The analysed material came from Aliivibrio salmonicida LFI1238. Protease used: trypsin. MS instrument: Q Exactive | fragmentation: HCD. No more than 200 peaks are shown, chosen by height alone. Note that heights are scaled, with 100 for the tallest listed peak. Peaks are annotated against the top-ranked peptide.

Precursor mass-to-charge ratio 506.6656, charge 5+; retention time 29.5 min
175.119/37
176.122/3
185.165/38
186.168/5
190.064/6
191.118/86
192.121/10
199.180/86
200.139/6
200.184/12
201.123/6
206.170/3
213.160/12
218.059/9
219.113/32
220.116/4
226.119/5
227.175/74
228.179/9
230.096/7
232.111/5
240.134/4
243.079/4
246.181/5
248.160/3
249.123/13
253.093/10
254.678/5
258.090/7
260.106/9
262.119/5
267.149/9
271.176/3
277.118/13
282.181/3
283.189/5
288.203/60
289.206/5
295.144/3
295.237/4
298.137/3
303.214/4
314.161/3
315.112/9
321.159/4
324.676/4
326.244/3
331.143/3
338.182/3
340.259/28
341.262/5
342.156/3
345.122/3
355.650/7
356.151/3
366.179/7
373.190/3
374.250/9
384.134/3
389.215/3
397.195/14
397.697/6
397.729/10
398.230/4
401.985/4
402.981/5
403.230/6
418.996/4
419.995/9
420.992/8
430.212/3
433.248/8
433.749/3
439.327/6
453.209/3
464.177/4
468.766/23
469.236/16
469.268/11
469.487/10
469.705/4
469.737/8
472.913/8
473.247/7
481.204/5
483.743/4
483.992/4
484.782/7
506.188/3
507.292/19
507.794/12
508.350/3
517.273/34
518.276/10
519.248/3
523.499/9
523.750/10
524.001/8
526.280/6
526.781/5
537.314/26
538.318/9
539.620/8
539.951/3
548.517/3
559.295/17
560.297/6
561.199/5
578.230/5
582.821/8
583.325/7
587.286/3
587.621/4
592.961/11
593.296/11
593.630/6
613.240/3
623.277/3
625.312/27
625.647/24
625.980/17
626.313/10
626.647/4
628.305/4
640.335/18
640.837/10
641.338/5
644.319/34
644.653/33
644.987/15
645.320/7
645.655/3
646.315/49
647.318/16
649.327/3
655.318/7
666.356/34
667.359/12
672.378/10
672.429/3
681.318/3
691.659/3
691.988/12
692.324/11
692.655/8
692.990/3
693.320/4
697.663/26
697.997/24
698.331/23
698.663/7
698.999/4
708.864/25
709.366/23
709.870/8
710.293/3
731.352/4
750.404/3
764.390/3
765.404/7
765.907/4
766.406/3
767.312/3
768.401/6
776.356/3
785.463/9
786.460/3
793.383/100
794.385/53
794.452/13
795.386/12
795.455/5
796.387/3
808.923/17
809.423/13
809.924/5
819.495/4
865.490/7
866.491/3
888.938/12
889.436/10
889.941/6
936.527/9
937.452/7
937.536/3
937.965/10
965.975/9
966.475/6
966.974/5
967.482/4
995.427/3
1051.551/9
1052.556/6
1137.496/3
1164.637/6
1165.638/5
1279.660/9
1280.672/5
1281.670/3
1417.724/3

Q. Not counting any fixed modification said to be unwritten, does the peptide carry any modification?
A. Yes. Modification list: carbamidomethylation on C5 and carbamidomethylation on C8.

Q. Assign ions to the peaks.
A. y1 +R = 175.119, y2 +K = 303.214, y3 +A = 374.250, y4 +Y = 537.314, y5 +E = 666.356, y6 +K = 794.452, y6^2+ = 397.729, y7 +A = 865.490, y7^2+ = 433.248, y8 +A = 936.527, y8^2+ = 468.766, y9 +D = 1051.551, y9^2+ = 526.280, y10 +I = 1164.637, y10^2+ = 582.821, y11 +D = 1279.660, y11^2+ = 640.335, y12^2+ +H = 708.864, y12^3+ = 472.913, y13^2+ +I = 765.404, y14^2+ +S = 808.923, y14^3+ = 539.620, y15^2+ +C[Carbamidomethyl] = 888.938, y15^3+ = 592.961, y16^3+ +P = 625.312, y17^2+ +G = 965.975, y17^3+ = 644.319, y18^3+ +C[Carbamidomethyl] = 697.663, b2 +LL = 227.175, b3 +I = 340.259, b4 +V = 439.327, y5-NH3 = 649.327, y5-H2O^2+ = 324.676, y6-NH3^2+ = 389.215, y9-H2O^2+ = 517.273, a2 = 199.180, int IV-CO = 185.165, int C[Carbamidomethyl]G-CO = 190.064, int AK = 200.139, int SI = 201.123, int IV = 213.160, int C[Carbamidomethyl]G = 218.059, int PC[Carbamidomethyl]-CO = 230.096, int VC[Carbamidomethyl]-CO = 232.111, int HD = 253.093, int PC[Carbamidomethyl] = 258.090, int VC[Carbamidomethyl] = 260.106, int AAK = 271.176, int C[Carbamidomethyl]GP = 315.112, int LIV = 326.244, int SIH = 338.182, int PC[Carbamidomethyl]S = 345.122, int IVC[Carbamidomethyl] = 373.190, int IVC[Carbamidomethyl]G = 430.212, int SIHD = 453.209, int HDID = 481.204, int PC[Carbamidomethyl]SIHD = 710.293, y1 isotope = 176.122, int IV-CO isotope = 186.168, a2 isotope = 200.184, b2 isotope = 228.179, b3 isotope = 341.262, y6^2+ isotope = 398.230, y7^2+ isotope = 433.749, y8^2+ isotope = 469.268, y12^3+ isotope = 473.247, y9^2+ isotope = 526.781, y4 isotope = 538.318, y14^3+ isotope = 539.951, y10^2+ isotope = 583.325, y15^3+ isotope = 593.296, y15^3+ 2nd isotope = 593.630, y16^3+ isotope = 625.647, y16^3+ 2nd isotope = 625.980, y16^3+ 3rd isotope = 626.313, y11^2+ isotope = 640.837, y11^2+ 2nd isotope = 641.338, y17^3+ isotope = 644.653, y17^3+ 2nd isotope = 644.987, y17^3+ 3rd isotope = 645.320, y5 isotope = 667.359, y18^3+ isotope = 697.997, y18^3+ 2nd isotope = 698.331, y18^3+ 3rd isotope = 698.663, y12^2+ isotope = 709.366, y12^2+ 2nd isotope = 709.870, y13^2+ isotope = 765.907, y13^2+ 2nd isotope = 766.406, y6 isotope = 795.455, y14^2+ isotope = 809.423, y14^2+ 2nd isotope = 809.924, y7 isotope = 866.491, y15^2+ isotope = 889.436, y15^2+ 2nd isotope = 889.941, y8 isotope = 937.536, y17^2+ isotope = 966.475, y17^2+ 2nd isotope = 966.974, y17^2+ 3rd isotope = 967.482, y9 isotope = 1052.556, y10 isotope = 1165.638, y11 isotope = 1280.672, y11 2nd isotope = 1281.670

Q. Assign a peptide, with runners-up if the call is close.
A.
1. LLIVC[Carbamidomethyl]GPC[Carbamidomethyl]SIHDIDAAKEYAKR (almost certain)
Likely interfering peptide: AFFENDLR (2+), giving b2 = 219.113, y2 = 288.203, b3 = 366.179, y3 = 403.230, y5 = 646.315, y6 = 793.383